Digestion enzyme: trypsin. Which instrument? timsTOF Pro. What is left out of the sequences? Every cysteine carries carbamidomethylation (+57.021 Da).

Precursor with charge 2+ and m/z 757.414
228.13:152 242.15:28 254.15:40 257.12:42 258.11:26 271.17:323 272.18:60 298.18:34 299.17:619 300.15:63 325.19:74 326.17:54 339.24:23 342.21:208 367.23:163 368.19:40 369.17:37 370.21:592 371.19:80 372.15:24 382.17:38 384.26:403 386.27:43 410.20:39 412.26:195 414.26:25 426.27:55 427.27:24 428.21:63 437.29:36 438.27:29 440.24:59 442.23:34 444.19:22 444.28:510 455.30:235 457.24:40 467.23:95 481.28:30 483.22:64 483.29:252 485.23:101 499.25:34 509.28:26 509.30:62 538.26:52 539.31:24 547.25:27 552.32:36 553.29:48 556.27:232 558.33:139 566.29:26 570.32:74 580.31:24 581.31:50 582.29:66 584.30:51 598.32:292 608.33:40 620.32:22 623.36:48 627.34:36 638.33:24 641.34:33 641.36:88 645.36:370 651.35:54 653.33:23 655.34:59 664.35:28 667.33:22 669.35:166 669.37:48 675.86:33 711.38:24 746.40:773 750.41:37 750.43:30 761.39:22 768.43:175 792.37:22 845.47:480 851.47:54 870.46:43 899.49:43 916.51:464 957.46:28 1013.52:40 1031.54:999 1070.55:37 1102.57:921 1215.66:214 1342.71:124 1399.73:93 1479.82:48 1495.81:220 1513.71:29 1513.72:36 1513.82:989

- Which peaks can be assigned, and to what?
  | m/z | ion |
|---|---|
| 444.28 | y4 |
| 558.33 | y5 +N |
| 645.36 | y6 +S |
| 746.40 | y7 +T |
| 845.47 | y8 +V |
| 916.51 | y9 +A |
| 1031.54 | y10 +D |
| 1102.57 | y11 +A |
| 1215.66 | y12 +L |
| 608.33 | y12++ |
| 228.13 | b3 +IGG |
| 299.17 | b4 +A |
| 412.26 | b5 +L |
| 483.29 | b6 +A |
| 598.32 | b7 +D |
| 669.35 | b8 +A |
| 768.43 | b9 +V |
| 1070.55 | b12 +TSN |
| 426.27 | y4-H2O |
| 627.34 | y6-H2O |
| 899.49 | y9-NH3 |
| 1013.52 | y10-H2O |
| 580.31 | b7-H2O |
| 651.35 | b8-H2O |
| 750.41 | b9-H2O |
| 851.47 | b10-H2O |
| 271.17 | a4 |
| 384.26 | a5 |
| 455.30 | a6 |
| 570.32 | a7 |
| 641.36 | a8 |
| 1513.82 | parent |
| 242.15 | internal-GAL |
| 258.11 | internal-ADA |
| 298.18 | internal-PTV |
| 300.15 | internal-LAD |
| 371.19 | internal-ALAD |

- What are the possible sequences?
  IGGALADAVTSNPTVK, probability 99%

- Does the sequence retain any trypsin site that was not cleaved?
  No.

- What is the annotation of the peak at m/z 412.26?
  The ion b5 accounts for m/z 412.26: the first 5 residues (IGGAL), charge 1+.

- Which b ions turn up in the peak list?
  b3, b4, b5, b6, b7, b8, b9 and b12.